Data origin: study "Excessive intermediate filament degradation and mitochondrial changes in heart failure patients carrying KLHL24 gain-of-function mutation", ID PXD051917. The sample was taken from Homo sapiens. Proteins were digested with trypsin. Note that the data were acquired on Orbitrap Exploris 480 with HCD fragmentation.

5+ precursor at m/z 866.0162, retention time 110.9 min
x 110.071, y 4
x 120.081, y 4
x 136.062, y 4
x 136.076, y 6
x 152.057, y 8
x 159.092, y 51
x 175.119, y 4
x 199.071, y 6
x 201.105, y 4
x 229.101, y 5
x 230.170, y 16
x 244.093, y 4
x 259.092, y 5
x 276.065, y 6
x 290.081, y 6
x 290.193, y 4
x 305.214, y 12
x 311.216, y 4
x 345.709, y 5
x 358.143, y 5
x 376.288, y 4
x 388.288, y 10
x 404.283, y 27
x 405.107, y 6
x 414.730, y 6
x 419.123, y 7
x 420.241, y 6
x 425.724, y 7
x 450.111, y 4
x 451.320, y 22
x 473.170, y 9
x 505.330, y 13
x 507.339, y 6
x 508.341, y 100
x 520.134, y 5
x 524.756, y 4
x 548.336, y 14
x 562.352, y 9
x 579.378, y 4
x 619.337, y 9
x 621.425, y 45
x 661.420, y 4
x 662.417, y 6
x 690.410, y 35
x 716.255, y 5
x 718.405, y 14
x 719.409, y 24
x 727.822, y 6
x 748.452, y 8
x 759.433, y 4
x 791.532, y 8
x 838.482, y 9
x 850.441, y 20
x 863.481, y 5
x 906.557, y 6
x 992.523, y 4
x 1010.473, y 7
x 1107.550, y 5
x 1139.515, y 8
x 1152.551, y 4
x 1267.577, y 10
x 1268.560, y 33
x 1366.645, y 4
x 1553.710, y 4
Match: (+304.21)-VTGQC(+57.02)C(+57.02)EEWVC(+57.02)DEDSIK(+304.21)DPMEDQDGLLGK(+304.21)
Confidence: confident, 99%
Could also be: -
Mods: a TMTpro tag on the N-terminus, carbamidomethylation on C5, carbamidomethylation on C6, carbamidomethylation on C11, a TMTpro tag on K17 and a TMTpro tag on K29; Elemental formula: C163[13C]21H292N40[15N]6O64S4; Theoretical neutral mass: 4325.0418 Da; Backbone bonds with an ion: 14 of 28; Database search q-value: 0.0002; Observed mass: 4325.045 Da
Ion assignments:
159.092 immonium W
201.105 int(PM-28)
229.101 int(PM)
244.093 int(DQ)
259.092 int(EE)
276.065 int(C(+57.02)D)
290.081 int(C(+57.02)E)
305.214 tag ion
311.216 y3^2
358.143 int(PME)
376.288 a1
404.283 b1
405.107 int(C(+57.02)DE)
419.123 int(C(+57.02)EE)
450.111 int(C(+57.02)C(+57.02)E)
451.320 y1
473.170 int(DPME)
505.330 b2
508.341 y2
520.134 int(C(+57.02)DED)
548.336 int(K(+304.21)D)
562.352 b3
621.425 y3
661.420 int(IK(+304.21)D)
662.417 a4
690.410 b4
716.255 int(PMEDQD)
748.452 int(DSIK(+304.21))
791.532 y5
850.441 b5
906.557 y6
1010.473 b6
1139.515 b7
1268.560 b8
1553.710 b10